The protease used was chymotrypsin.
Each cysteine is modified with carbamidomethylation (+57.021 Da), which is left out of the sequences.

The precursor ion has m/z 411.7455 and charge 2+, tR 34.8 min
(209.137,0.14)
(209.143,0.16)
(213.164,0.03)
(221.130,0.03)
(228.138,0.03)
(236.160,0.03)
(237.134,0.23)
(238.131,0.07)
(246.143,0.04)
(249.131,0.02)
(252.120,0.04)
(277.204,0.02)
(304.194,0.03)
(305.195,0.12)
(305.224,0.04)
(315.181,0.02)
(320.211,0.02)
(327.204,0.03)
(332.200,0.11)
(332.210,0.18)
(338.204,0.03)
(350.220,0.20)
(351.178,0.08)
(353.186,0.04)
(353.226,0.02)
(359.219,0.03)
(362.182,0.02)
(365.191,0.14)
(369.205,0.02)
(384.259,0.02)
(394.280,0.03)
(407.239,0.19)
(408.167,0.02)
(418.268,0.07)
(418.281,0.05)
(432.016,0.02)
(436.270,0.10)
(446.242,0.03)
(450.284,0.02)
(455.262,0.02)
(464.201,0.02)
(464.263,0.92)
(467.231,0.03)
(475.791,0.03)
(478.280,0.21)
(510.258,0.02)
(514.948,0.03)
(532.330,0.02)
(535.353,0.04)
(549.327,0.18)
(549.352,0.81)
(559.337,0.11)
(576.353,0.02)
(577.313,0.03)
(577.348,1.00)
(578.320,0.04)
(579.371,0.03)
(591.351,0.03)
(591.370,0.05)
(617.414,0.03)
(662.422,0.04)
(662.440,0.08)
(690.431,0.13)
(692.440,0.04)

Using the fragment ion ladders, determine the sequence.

Neutral precursor mass: 821.476 Da, from m/z 411.7455 at charge 2+.

b series, read from the N-terminus, starting from a proton (1.007):
b2 237.134: +236.127 = a gap, perhaps H + V
b3 350.220: +113.086 = L/I
b4 407.239: +57.019 = G
b5 464.263: +57.024 = G
b6 577.348: +113.085 = L/I
b7 690.431: +113.083 = L/I
From the last b ion to the whole peptide (MH+ - H2O): 114.04 = N

Putting the steps together: <236.127>LGGLLN. This is not a full sequence. Mass does not tell L from I, so L stands for either.

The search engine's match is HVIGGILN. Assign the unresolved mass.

236.127: HV, 236.127 by calculation
Its calculated mass is 821.476 Da, and the precursor gives 821.476.

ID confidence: 99%
Annotation:
209.137,a2
237.134,b2
246.143,y2
327.204,int(VIGG)
332.210,b3-H2O
350.220,b3
407.239,b4
436.270,a5
464.263,b5
549.352,a6
559.337,b6-H2O
577.348,b6
662.440,a7
690.431,b7